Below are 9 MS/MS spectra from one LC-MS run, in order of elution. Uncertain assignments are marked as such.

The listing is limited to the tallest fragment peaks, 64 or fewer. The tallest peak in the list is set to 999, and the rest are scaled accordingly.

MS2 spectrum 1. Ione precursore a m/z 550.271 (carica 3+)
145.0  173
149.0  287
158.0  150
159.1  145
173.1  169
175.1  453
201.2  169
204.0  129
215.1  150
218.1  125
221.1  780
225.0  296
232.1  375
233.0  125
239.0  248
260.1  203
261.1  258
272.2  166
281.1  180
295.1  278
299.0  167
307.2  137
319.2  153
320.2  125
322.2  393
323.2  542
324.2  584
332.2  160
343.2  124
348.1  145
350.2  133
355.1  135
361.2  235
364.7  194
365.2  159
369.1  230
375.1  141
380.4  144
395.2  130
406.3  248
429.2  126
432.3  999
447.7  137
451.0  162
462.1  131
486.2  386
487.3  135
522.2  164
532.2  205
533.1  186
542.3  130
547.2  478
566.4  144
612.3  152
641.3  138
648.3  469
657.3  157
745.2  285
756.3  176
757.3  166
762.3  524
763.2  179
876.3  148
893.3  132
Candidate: N[+0.9840]GKKVEVMNTDAEGR, high
Fragment ions:
145.0: a2+
158.0: y1-NH3+
173.1: b2+
175.1: y1+
215.1: y2-NH3+ or b4++
232.1: y2+
361.2: y3+
429.2: b4+
432.3: y4+
547.2: y5+
648.3: y6+
657.3: b6+
756.3: b7+
762.3: y7+
763.2: y7+ isotope

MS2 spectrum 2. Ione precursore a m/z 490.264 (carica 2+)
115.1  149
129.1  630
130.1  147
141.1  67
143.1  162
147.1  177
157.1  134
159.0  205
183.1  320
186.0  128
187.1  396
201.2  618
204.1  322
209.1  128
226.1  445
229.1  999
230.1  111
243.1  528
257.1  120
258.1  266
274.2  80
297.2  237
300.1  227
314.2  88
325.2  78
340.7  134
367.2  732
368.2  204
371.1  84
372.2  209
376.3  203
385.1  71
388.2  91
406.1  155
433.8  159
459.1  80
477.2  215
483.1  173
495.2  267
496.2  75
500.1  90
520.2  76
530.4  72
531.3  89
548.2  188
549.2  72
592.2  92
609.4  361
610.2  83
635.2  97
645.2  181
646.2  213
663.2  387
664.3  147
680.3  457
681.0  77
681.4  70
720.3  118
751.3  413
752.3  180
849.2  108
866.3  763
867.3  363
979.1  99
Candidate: [+43.0058]-GAGTFDKIK, high
Fragment ions:
129.1: y1-H2O+
147.1: y1+
201.2: a3+
229.1: b3+
376.3: y6++
388.2: y3+
459.1: b5-H2O+
477.2: b5+
592.2: b6+
720.3: b7+
751.3: y6+
752.3: y6+ isotope

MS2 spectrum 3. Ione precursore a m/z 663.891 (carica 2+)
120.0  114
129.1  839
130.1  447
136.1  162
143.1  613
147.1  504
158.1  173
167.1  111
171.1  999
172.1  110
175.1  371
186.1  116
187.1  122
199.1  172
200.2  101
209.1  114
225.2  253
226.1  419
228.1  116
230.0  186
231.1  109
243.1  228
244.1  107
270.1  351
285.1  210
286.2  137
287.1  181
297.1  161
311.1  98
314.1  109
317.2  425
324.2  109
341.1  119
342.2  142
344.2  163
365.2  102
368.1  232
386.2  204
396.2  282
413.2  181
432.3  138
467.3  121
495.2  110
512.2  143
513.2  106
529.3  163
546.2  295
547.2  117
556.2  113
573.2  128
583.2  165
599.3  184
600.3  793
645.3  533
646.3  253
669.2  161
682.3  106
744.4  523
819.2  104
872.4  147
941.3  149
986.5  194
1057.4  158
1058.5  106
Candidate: VAVANKVVNDGIK, very high
Fragment ions:
129.1: y1-H2O+
143.1: a2+
147.1: y1+
171.1: b2+
243.1: y2-NH3+
270.1: b3+
317.2: y3+
341.1: b4+
432.3: y4+
529.3: y5-NH3+ or y10++
546.2: y5+
547.2: y5+ isotope
583.2: b6+
645.3: y6+
646.3: y6+ isotope
682.3: b7+
744.4: y7+
872.4: y8+
986.5: y9+
1057.4: y10+
1058.5: y10+ isotope

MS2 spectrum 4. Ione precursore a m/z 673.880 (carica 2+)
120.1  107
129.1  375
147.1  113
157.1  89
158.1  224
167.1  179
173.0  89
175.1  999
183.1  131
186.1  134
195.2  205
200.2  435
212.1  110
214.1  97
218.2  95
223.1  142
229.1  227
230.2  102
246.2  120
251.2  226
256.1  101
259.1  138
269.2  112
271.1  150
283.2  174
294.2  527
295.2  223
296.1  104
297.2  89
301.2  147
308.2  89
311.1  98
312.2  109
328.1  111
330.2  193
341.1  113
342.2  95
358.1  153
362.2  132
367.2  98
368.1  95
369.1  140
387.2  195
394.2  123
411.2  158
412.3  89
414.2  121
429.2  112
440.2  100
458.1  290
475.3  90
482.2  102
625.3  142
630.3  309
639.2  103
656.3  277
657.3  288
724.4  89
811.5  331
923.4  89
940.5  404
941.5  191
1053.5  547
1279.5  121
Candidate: AKNNAR[+0.9840]LANVFK, very low; or AKNN[+0.9840]ARLANVFK, very low; or AKN[+0.9840]NARLANVFK, very low
Positional isomers that this scan does not fully resolve.
Fragment ions for the leading candidate:
120.1: immonium F
129.1: y1-H2O+
147.1: y1+
183.1: b2-NH3+
200.2: b2+
294.2: y2+
411.2: b4-NH3+
482.2: b5-NH3+
656.3: b6+
1053.5: b10+

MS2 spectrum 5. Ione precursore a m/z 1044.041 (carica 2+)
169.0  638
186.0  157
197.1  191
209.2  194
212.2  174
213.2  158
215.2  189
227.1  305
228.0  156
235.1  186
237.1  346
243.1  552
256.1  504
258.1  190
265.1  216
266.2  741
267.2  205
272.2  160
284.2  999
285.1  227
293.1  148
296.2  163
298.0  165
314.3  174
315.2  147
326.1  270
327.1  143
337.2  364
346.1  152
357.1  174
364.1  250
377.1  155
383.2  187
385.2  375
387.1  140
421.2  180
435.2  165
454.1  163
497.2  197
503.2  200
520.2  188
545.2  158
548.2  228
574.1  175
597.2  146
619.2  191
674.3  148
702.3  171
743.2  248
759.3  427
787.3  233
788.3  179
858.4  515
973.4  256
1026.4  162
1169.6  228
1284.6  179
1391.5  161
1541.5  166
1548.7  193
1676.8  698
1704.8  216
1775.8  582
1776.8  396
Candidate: AAIEYAIAN[+0.9840]DRDSVTLVHK, high
Fragment ions:
256.1: b3+
266.2: y2-H2O+
284.2: y2+
357.1: a4+
383.2: y3+
385.2: b4+
520.2: a5+
548.2: b5+
619.2: b6+
973.4: y17++
1169.6: y10+
1284.6: y11+
1391.5: b13+
1704.8: b16+

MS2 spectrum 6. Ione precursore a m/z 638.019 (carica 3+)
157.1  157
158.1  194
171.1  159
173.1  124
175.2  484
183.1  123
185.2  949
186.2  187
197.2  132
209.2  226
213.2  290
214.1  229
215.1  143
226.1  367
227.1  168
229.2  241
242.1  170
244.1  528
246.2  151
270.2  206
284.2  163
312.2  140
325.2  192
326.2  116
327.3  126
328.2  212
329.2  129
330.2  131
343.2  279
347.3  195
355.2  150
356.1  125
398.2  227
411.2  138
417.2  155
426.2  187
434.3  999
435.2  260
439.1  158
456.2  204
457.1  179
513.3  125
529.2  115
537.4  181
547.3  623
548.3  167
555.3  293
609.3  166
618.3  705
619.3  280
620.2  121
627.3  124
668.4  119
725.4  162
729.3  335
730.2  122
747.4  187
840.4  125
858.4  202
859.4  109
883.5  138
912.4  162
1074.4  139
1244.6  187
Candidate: LVDKVIGITN[-17.0265]EEAISTAR, low
Fragment ions:
157.1: y1-H2O+
158.1: y1-NH3+
175.2: y1+
185.2: a2+
213.2: b2+
246.2: y2+
328.2: b3+
330.2: y3-NH3+
347.3: y3+
417.2: y4-NH3+
434.3: y4+
435.2: y4+ isotope
456.2: b4+
537.4: b5-H2O+
547.3: y5+
548.3: y5+ isotope
555.3: b5+
618.3: y6+
619.3: y6+ isotope
668.4: b6+
725.4: b7+
729.3: y14++
747.4: y7+
1074.4: y10+
1244.6: y12+

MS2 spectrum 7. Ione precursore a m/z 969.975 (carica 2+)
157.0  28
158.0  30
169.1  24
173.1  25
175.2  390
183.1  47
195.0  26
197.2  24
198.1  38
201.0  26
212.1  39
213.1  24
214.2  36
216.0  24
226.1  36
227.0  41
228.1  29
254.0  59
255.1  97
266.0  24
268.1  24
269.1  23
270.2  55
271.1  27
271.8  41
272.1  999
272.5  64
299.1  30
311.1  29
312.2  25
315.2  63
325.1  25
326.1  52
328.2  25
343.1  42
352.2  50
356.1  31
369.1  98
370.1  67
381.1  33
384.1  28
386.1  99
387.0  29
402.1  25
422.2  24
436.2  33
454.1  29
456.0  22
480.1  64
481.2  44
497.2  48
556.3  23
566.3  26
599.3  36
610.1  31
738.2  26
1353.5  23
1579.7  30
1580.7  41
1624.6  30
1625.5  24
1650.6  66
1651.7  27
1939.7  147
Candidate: not identified

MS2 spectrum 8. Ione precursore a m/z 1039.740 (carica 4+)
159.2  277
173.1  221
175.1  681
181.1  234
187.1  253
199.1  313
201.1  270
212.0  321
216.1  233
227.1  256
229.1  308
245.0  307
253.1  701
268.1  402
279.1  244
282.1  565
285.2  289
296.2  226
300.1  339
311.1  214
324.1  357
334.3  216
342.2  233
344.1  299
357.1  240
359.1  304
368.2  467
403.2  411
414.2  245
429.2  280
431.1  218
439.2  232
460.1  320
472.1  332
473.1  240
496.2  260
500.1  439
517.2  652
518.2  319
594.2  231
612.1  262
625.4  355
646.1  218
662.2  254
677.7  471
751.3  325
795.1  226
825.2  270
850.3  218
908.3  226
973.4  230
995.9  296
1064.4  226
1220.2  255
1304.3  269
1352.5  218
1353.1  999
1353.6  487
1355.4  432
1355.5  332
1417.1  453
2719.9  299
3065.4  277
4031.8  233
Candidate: VSILDENIAHDDKPGLYFHEEYVDMC[+57.0215]RGPHVPNMR picked at isotope +2, high
Fragment ions:
159.2: a2+
175.1: y1+
187.1: b2+
282.1: b3-H2O+
300.1: b3+
403.2: y3-NH3+
517.2: y4+
612.1: y10++
662.2: b12++
677.7: y11++
850.3: y7+
995.9: y16++
1064.4: y17++
1304.3: y21++
1353.1: y22++
1417.1: y23++

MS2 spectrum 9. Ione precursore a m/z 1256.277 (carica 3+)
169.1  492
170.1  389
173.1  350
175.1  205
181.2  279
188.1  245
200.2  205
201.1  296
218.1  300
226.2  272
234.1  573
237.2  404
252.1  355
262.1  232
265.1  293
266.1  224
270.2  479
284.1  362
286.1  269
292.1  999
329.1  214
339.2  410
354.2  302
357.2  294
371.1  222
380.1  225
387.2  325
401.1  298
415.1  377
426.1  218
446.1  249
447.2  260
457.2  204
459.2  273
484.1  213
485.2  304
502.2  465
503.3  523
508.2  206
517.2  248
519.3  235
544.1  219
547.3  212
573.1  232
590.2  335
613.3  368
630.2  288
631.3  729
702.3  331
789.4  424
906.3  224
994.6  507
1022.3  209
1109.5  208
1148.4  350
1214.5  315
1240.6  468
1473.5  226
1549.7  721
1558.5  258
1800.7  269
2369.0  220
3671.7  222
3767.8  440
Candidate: NFKEGSDIEAGVSLYQIDPATYQATYDSAKGDLAK picked at isotope +1, high
Fragment ions:
200.2: y2-H2O+
201.1: y2-NH3+
218.1: y2+
234.1: a2+
252.1: y5++
262.1: b2+
446.1: y4+
485.2: y5-H2O+
502.2: b4-NH3+
503.3: y5+
519.3: b4+
613.3: y6-H2O+
631.3: y6+
702.3: y7+
789.4: y8+
1109.5: b21-H2O++
1148.4: b11+

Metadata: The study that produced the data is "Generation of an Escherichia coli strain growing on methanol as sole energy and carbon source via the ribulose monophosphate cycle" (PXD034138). Organism of origin: Escherichia coli. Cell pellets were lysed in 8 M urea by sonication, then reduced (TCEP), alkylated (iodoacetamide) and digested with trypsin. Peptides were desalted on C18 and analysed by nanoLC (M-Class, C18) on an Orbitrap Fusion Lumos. Experimental condition: material: cells. Proteins were proteolysed with trypsin. Acquired on Orbitrap Fusion Lumos. MS2 resolution: low (0.5 m/z tolerance).